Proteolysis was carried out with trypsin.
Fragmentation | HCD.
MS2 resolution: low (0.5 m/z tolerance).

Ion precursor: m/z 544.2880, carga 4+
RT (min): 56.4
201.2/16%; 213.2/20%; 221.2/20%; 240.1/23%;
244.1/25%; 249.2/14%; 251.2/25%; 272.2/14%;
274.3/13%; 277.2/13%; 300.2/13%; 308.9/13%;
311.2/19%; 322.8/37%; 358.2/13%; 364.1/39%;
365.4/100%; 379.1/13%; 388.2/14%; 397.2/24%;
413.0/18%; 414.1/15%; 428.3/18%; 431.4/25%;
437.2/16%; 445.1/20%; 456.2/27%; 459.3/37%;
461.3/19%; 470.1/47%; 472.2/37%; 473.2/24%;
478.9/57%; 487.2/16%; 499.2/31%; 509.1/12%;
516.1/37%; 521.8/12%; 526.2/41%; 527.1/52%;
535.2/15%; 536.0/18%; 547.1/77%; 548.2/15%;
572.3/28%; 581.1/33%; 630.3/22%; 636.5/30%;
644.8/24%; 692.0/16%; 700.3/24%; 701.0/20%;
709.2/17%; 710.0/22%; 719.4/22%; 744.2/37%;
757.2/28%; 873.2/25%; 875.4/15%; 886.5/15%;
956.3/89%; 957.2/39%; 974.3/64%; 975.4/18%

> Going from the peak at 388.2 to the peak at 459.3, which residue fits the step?
The gap comes to 71.1. The residue that fits is alanine (A), residue mass 71.0.

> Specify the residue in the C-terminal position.
Lysine, written K.

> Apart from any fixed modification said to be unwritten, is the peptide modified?
Affirmative: carbamidomethylation on C4.

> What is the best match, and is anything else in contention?
DDRC[Carbamidomethyl]PIEQAEQLFIALKK [0.99]

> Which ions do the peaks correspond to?
274.3 b4 2+
322.8 b5 2+
364.1 y9 3+
379.1 b6 2+
388.2 y3
459.3 y4
547.1 b4
548.2 b4 isotope
572.3 y5
581.1 y10 2+
644.8 y11 2+
709.2 y12 2+
719.4 y6
757.2 b6